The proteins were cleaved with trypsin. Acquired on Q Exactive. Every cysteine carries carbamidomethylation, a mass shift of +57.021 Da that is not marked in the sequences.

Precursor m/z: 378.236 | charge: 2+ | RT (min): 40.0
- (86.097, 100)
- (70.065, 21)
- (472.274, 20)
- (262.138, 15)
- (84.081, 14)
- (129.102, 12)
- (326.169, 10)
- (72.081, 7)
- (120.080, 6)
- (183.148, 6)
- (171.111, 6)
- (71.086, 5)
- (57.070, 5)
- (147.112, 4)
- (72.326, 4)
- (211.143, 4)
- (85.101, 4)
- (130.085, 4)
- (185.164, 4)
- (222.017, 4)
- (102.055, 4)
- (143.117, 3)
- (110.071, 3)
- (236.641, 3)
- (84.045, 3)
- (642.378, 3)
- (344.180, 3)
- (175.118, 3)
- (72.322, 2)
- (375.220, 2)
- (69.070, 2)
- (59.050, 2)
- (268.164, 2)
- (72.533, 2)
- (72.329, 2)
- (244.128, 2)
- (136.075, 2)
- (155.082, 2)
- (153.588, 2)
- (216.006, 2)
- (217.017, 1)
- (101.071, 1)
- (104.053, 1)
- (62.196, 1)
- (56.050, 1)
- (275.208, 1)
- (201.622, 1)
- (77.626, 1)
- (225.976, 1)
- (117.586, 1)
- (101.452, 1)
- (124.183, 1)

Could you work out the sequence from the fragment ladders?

Given a precursor m/z of 378.236 and a charge of 2+, the neutral mass equals 754.457 Da.

The y ions, taken from the C-terminus, build up from water plus a proton (19.018):
y1 147.112: +128.094 = K
y2 262.138: +115.026 = D
y3 375.220: +113.082 = L/I
y4 472.274: +97.054 = P
y6 642.378: +170.104 = perhaps A + V, or G + L/I (order unknown)
The whole peptide (MH+) lies 113.09 above the last y ion, matching L/I

Together the steps give L{170.104}PLDK, with each open stretch written as its mass. Read L as L or I.

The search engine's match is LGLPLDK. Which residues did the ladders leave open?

GL weighs 170.106, for the gap of 170.104.
Peptide mass: 754.459 Da (calculated).

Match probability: 99%
Fragment assignments: {"y1": 147.11, "y2": 262.14, "y3": 375.22, "y4": 472.27, "y4(2+)": 236.64, "y6": 642.38, "b2": 171.11, "y1-H2O": 129.10, "y1-NH3": 130.09, "y2-H2O": 244.13, "a2": 143.12, "int(LP-CO)": 183.15, "int(LP)": 211.14, "int(GLP)": 268.16, "int(PLD)": 326.17, "P immonium": 70.07, "K-NH3 immonium": 84.08, "L/I immonium": 86.10}